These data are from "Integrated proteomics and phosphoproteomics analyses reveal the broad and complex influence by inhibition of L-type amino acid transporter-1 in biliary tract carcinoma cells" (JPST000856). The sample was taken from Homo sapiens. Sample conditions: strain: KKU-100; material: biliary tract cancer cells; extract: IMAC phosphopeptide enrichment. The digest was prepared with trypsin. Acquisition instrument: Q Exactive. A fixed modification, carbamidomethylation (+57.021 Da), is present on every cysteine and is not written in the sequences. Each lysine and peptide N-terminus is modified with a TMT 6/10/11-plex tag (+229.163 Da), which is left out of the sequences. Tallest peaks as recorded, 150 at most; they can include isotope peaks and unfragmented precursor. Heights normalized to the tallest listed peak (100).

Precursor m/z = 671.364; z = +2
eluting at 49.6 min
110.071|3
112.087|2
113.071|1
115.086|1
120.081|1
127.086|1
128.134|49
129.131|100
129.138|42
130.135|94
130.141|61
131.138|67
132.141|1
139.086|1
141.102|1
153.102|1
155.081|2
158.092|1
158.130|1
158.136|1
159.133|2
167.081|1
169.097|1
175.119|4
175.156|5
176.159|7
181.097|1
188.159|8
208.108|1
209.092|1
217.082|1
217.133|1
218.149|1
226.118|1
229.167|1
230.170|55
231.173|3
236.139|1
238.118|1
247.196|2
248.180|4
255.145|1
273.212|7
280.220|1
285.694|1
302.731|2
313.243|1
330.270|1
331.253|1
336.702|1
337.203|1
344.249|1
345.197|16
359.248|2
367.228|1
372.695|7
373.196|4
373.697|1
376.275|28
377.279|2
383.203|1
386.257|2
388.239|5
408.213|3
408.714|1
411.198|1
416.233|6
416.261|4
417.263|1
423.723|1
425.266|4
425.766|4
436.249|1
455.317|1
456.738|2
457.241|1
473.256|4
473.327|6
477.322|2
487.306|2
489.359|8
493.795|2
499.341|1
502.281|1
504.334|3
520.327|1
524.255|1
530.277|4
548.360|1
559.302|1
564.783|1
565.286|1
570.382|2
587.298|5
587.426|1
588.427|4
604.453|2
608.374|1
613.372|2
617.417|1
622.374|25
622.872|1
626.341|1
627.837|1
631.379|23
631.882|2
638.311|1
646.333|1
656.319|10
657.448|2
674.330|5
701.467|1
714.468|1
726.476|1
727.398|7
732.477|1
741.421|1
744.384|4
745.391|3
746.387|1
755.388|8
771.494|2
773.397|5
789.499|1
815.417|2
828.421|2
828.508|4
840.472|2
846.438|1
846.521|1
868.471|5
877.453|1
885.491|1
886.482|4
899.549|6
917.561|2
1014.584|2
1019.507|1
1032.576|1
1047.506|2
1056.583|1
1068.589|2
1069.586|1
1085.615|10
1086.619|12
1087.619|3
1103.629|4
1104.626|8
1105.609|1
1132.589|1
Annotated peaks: reporter (128.134), reporter (129.131), reporter (129.138), reporter (130.135), reporter (130.141), reporter (131.138), reporter isotope (132.141), tag ion (230.170), tag ion isotope (231.173), b1 (345.197), y1-NH3 (359.248), y1 (376.275), y1 isotope (377.279), a2 (388.239), b2 (416.233), b3 (473.256), y2 (489.359), a4 (502.281), b4 (530.277), a5 (559.302), b5 (587.298), y3 (588.427), p-H3PO4++ (622.374), p-H3PO4++ isotope (622.872), b6-H3PO4 (656.319), y4-H3PO4 (657.448), y5-H3PO4 (714.468), b7-H3PO4 (755.388), y6-H3PO4 (771.494), y7-H3PO4 (828.508), b8-H3PO4 (868.471), y8-H3PO4 (899.549)
Ranked matches:
* DAGGGS(+79.97)VLK	99%
Elemental formula: C49[13C]8H99N12[15N]2O20P | Share of listed intensity explained: 69% | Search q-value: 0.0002 | Protein: Histamine H1 receptor (HRH1, P35367) | Protein's organism: Homo sapiens